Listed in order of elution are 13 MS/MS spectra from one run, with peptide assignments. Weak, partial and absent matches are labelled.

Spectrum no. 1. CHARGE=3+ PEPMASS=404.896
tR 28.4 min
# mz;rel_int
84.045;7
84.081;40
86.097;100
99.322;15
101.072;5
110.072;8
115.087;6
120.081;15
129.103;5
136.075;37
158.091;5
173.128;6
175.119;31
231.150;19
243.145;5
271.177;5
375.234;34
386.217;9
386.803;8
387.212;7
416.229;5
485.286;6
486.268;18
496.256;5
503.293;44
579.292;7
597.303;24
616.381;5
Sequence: KGFTYIQSIR (probable)
Interpreted peaks:
m/z 84.045: Imm-Q-NH3
m/z 84.081: Imm-K-NH3
m/z 86.097: Imm-L/I
m/z 101.072: Imm-Q
m/z 120.081: Imm-F
m/z 136.075: Imm-Y
m/z 158.091: y1-NH3
m/z 175.119: y1
m/z 243.145: y4-H2O++
m/z 271.177: y2-NH3
m/z 375.234: y3
m/z 416.229: b4-H2O
m/z 485.286: y4-H2O
m/z 486.268: y4-NH3
m/z 503.293: y4
m/z 579.292: b5-H2O
m/z 597.303: b5
m/z 616.381: y5

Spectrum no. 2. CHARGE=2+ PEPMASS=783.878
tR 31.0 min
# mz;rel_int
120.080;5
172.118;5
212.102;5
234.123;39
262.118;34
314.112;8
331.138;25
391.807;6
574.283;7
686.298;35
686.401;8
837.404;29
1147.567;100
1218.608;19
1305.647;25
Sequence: NFSAPNVSSSSNSLR (probable)
Interpreted peaks:
m/z 120.080: Imm-F
m/z 212.102: int PN
m/z 234.123: a2
m/z 262.118: b2
m/z 331.138: b3-H2O
m/z 574.283: y11++
m/z 837.404: y8
m/z 1147.567: y11
m/z 1218.608: y12
m/z 1305.647: y13

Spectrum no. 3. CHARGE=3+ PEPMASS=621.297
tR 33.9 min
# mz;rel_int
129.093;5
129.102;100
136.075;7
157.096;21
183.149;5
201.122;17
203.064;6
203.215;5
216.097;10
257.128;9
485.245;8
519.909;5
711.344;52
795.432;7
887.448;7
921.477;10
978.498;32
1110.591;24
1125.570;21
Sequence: GVSDTNYFGPLPEHNSK (probable)
Interpreted peaks:
m/z 129.102: a2
m/z 136.075: Imm-Y
m/z 157.096: b2
m/z 203.064: int SD
m/z 216.097: int TN
m/z 485.245: y4
m/z 711.344: y6
m/z 921.477: y8
m/z 978.498: y9
m/z 1125.570: y10

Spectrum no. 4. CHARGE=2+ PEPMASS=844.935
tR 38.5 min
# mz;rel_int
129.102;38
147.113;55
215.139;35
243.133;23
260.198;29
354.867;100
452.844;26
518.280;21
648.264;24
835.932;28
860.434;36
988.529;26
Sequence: ELTEDLKLNDEEIK (probable)
Interpreted peaks:
m/z 129.102: y1-H2O
m/z 147.113: y1
m/z 215.139: a2
m/z 243.133: b2
m/z 260.198: y2
m/z 518.280: y4
m/z 835.932: parent-H2O++
m/z 860.434: y7
m/z 988.529: y8

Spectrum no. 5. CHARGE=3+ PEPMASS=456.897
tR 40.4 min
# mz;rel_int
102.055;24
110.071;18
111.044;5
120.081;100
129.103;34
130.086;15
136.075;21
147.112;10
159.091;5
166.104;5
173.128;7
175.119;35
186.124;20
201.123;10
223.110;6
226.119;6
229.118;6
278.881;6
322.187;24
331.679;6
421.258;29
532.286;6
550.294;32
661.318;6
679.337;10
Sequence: GKVEEFEEVFR (confident)
Interpreted peaks:
m/z 102.055: Imm-E
m/z 120.081: Imm-F
m/z 175.119: y1
m/z 186.124: b2
m/z 201.123: int VE-CO
m/z 229.118: int VE
m/z 322.187: y2
m/z 421.258: y3
m/z 532.286: y4-H2O
m/z 550.294: y4
m/z 661.318: y5-H2O
m/z 679.337: y5

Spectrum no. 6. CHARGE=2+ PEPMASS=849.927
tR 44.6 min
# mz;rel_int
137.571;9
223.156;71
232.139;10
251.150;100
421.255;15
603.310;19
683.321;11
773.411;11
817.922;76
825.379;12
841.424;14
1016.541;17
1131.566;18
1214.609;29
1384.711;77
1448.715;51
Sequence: HLGLM(ox)DTAAGILEEGR (probable)
Interpreted peaks:
m/z 223.156: a2
m/z 232.139: y2
m/z 251.150: b2
m/z 421.255: b4
m/z 603.310: y5
m/z 683.321: b6
m/z 773.411: y7
m/z 841.424: parent-NH3++
m/z 1016.541: y10
m/z 1131.566: y11
m/z 1214.609: y12-CH4SO
m/z 1384.711: y14-CH4SO
m/z 1448.715: y14

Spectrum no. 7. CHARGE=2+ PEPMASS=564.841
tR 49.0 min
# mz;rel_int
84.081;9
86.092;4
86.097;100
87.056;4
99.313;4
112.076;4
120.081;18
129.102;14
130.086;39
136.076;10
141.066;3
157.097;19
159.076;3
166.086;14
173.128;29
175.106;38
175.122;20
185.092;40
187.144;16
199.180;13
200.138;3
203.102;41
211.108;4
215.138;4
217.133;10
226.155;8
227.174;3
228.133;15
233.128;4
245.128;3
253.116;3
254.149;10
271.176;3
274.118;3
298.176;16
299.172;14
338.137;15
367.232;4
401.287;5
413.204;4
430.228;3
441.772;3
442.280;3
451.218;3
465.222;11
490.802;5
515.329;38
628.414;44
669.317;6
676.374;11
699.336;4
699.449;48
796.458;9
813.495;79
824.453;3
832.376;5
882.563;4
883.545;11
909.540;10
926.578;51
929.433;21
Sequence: TTLNAINLLR (confident)
Interpreted peaks:
m/z 86.097: Imm-L/I
m/z 87.056: Imm-N
m/z 175.106: a2
m/z 175.122: y1
m/z 185.092: b2-H2O
m/z 187.144: int TL-CO
m/z 199.180: int LL-CO
m/z 200.138: int LN-CO
m/z 203.102: b2
m/z 215.138: int TL
m/z 227.174: int LL
m/z 228.133: int LN
m/z 271.176: y2-NH3
m/z 298.176: b3-H2O
m/z 299.172: int LNA
m/z 401.287: y3
m/z 413.204: b4-NH3
m/z 430.228: b4
m/z 515.329: y4
m/z 628.414: y5
m/z 699.449: y6
m/z 813.495: y7
m/z 824.453: b8-NH3
m/z 926.578: y8

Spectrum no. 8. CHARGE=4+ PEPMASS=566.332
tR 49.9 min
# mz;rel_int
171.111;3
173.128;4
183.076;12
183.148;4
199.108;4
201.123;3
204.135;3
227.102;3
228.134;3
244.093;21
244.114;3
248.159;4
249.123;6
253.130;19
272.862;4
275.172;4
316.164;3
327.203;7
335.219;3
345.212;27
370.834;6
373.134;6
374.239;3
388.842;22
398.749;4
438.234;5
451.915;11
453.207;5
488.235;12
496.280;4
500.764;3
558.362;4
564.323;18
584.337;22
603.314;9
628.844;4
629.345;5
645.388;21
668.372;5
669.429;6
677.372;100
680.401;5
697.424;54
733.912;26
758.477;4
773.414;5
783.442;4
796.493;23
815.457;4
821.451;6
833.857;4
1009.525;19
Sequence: KVELNIVLPELRPVETSPTK (probable)
Interpreted peaks:
m/z 171.111: int PT-CO
m/z 199.108: int PT
m/z 227.102: int PE
m/z 228.134: int LN
m/z 248.159: y2
m/z 327.203: y3-H2O
m/z 345.212: y3
m/z 398.749: b7++
m/z 451.915: y12+++
m/z 564.323: y10++
m/z 584.337: b5
m/z 628.844: y11++
m/z 629.345: y11++ isotope
m/z 668.372: y12-H2O++
m/z 669.429: a6
m/z 677.372: y12++
m/z 680.401: b6-NH3
m/z 697.424: b6
m/z 733.912: y13++
m/z 783.442: y14++
m/z 796.493: b7

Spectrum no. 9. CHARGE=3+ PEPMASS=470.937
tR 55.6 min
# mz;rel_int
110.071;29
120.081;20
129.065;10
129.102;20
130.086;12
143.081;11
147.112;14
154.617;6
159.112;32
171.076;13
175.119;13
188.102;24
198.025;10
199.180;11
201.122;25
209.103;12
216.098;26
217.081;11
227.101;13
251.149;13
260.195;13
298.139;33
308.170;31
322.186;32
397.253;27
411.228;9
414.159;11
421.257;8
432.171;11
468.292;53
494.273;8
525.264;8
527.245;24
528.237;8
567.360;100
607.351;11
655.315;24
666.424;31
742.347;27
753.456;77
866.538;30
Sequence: NTTDLLSVVAHLK (confident)
Interpreted peaks:
m/z 110.071: Imm-H
m/z 129.102: y1-H2O
m/z 130.086: y1-NH3
m/z 147.112: y1
m/z 188.102: a2
m/z 201.122: int LS
m/z 209.103: int AH
m/z 216.098: b2
m/z 217.081: int TD
m/z 251.149: int HL
m/z 260.195: y2
m/z 308.170: int VAH
m/z 322.186: int AHL
m/z 397.253: y3
m/z 414.159: b4-H2O
m/z 432.171: b4
m/z 468.292: y4
m/z 527.245: b5-H2O
m/z 567.360: y5
m/z 666.424: y6
m/z 753.456: y7
m/z 866.538: y8

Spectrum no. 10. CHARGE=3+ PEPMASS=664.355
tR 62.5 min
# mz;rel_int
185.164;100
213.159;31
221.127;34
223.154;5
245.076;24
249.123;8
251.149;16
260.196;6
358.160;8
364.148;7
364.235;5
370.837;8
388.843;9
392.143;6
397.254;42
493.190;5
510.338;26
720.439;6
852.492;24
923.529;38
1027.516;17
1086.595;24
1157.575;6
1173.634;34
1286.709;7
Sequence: VLTFDELSYADQVIHIK (confident)
Interpreted peaks:
m/z 185.164: a2
m/z 213.159: b2
m/z 221.127: int TF-CO
m/z 223.154: int IH-CO
m/z 245.076: int DE
m/z 249.123: int TF
m/z 251.149: int IH
m/z 260.196: y2
m/z 358.160: int DEL
m/z 364.148: int TFD
m/z 364.235: int IHI
m/z 392.143: int FDE
m/z 397.254: y3
m/z 493.190: int TFDE
m/z 510.338: y4
m/z 720.439: y6-NH3
m/z 852.492: y7
m/z 923.529: y8
m/z 1086.595: y9
m/z 1286.709: y11

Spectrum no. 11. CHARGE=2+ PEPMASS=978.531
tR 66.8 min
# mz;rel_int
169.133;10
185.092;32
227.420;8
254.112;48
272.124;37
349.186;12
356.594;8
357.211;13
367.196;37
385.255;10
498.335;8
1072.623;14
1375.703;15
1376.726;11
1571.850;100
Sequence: SPSIPVSSEFANELLPIR (probable)
Interpreted peaks:
m/z 185.092: b2
m/z 254.112: b3-H2O
m/z 272.124: b3
m/z 367.196: b4-H2O
m/z 385.255: y3
m/z 498.335: y4
m/z 1072.623: y9
m/z 1375.703: y12
m/z 1571.850: y14

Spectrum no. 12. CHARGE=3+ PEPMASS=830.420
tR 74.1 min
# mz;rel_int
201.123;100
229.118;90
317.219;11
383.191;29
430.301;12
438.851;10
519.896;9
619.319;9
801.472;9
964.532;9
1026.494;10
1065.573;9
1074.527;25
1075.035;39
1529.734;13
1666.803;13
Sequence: DLIPVADVHSDDFTYEEILGLK (probable)
Interpreted peaks:
m/z 201.123: a2
m/z 229.118: b2
m/z 317.219: y3
m/z 383.191: int PVAD
m/z 430.301: y4
m/z 619.319: int PVADVH
m/z 801.472: y7
m/z 964.532: y8
m/z 1065.573: y9
m/z 1074.527: y19++
m/z 1075.035: y19++ isotope
m/z 1529.734: y13
m/z 1666.803: y14

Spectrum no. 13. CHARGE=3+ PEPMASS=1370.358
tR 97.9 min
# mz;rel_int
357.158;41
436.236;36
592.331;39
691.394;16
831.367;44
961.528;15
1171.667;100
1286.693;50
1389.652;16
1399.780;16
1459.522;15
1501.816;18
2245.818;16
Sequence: DTLNAMNAPLQGYPTELFPMQLYTLDPLGNVVGVTSTK (possible)
Interpreted peaks:
m/z 357.158: int PMQ
m/z 436.236: y4
m/z 592.331: y6
m/z 691.394: y7
m/z 831.367: b8
m/z 961.528: y10
m/z 1171.667: y12
m/z 1286.693: y13
m/z 1389.652: b13
m/z 1399.780: y14

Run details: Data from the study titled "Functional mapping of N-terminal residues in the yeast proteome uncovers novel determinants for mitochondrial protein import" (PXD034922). The sample material stems from Saccharomyces cerevisiae. The study tests whether N-terminal acetyltransferases NatA, NatB and NatC bind translating ribosomes that make specific sets of proteins, especially mitochondrial precursors for NatC. Protein A-tagged catalytic subunits (Ard1p, Nat3p, Mak3p) were immunoprecipitated by selective translating ribosome affinity purification, with an untagged strain as control. Co-purified proteins were identified by label-free LC-MS/MS in two independent experiments. The sample: strain: BY4741; material: cells; genotype: ARD1-protein A tagged; treatment: bait Ard1p (NatA); extract: IgG affinity purification of translating ribosomes (sel-TRAP). Proteins were digested with trypsin. The instrument in this experiment was Q Exactive; ions were fragmented by HCD.